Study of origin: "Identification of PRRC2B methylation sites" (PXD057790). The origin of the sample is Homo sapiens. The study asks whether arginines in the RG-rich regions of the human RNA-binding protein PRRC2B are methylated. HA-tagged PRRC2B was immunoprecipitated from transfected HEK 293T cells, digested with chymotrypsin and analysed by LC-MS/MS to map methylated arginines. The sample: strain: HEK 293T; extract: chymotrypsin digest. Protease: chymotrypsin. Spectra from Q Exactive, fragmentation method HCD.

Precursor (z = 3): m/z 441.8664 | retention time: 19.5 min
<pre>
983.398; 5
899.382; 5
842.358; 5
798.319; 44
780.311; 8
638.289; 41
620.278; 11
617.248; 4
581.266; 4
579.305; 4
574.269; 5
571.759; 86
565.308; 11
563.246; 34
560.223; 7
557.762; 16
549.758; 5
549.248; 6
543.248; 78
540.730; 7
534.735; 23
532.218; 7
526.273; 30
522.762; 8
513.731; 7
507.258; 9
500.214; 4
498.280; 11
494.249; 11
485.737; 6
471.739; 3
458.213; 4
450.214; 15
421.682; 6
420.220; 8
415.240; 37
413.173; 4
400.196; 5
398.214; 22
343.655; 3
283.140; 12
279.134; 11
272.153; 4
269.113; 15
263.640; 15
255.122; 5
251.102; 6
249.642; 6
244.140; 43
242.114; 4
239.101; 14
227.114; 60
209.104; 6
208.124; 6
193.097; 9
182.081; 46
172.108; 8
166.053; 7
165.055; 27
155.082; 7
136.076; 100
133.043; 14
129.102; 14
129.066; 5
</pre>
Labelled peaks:
m/z 182.081: y1
m/z 239.101: y2
m/z 581.266: y5
m/z 638.289: y6
m/z 798.319: y7
m/z 983.398: y9
m/z 540.730: y10²⁺
m/z 244.140: b2
m/z 398.214: b4
m/z 526.273: b5
m/z 263.640: b5²⁺
m/z 343.655: b6²⁺
m/z 450.214: b8²⁺
m/z 485.737: b9²⁺
m/z 543.248: b10²⁺
m/z 571.759: b11²⁺
m/z 620.278: y6-H2O
m/z 780.311: y7-H2O
m/z 532.218: y10-NH3²⁺
m/z 227.114: b2-NH3
m/z 534.735: b10-NH3²⁺
m/z 498.280: a5
m/z 155.082: internal PG
m/z 283.140: internal PGQ
m/z 400.196: internal GRAD
m/z 133.043: imm. C(cam)
m/z 136.076: imm. Y
Best hit: SRPGQC(+57.02)GRADGY
Est. probability: 0.99
Next best: nothing close
Elemental formula: C52H82N20O19S; Intensity explained: 68%; Backbone bonds with an ion: 10 of 11; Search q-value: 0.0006; Species: Homo sapiens; Observed mass: 1322.577 Da